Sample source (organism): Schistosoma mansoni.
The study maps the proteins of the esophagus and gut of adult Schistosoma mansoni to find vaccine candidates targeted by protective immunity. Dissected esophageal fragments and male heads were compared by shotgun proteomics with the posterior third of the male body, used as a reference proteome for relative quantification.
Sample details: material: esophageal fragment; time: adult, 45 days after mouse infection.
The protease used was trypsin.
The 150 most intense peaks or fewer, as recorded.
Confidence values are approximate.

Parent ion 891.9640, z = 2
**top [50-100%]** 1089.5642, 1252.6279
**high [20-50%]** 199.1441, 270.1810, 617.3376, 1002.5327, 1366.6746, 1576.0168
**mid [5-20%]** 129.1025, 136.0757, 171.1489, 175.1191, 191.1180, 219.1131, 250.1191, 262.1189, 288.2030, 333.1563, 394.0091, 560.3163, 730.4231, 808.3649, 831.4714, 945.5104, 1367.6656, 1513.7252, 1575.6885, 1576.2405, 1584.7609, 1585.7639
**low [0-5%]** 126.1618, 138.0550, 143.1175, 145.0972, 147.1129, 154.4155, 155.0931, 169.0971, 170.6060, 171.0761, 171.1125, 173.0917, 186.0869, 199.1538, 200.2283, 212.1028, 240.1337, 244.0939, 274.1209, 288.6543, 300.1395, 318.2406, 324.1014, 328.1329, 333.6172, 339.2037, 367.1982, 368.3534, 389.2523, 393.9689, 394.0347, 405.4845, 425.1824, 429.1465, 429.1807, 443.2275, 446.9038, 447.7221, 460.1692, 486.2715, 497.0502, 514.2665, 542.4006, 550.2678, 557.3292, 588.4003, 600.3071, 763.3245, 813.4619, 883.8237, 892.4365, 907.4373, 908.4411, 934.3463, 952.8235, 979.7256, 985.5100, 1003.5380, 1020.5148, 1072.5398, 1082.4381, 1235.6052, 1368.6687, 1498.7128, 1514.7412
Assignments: 175.1191 [y1], 288.2030 [y2], 389.2523 [y3], 560.3163 [y5], 617.3376 [y6], 730.4231 [y7], 831.4714 [y8], 945.5104 [y9], 1002.5327 [y10], 1089.5642 [y11], 1252.6279 [y12], 1366.6746 [y13], 199.1441 [b2], 270.1810 [b3], 486.2715 [y4-NH3], 600.3071 [y6-NH3], 813.4619 [y8-H2O], 985.5100 [y10-NH3], 1072.5398 [y11-NH3], 1235.6052 [y12-NH3], 514.2665 [b5-NH3], 171.1489 [a2], 143.1175 [int VA-CO], 171.1125 [int VA], 191.1180 [int AF-CO], 219.1131 [int AF], 262.1189 [int FN], 333.1563 [int AFN], 425.1824 [int FNY], 136.0757 [immonium Y], 1003.5380 [y10 13C]
Peptide call: VVAFNYSGNTLGGNTLR
Match confidence: 0.99
PTMs: none
Chemical formula: C78H123N23O25
Theoretical neutral mass: 1781.9060 Da
Bond coverage: 14 of 16
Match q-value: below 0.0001
Precursor neutral mass: 1781.913 Da
Order not fixed by the main ion series: G13-N14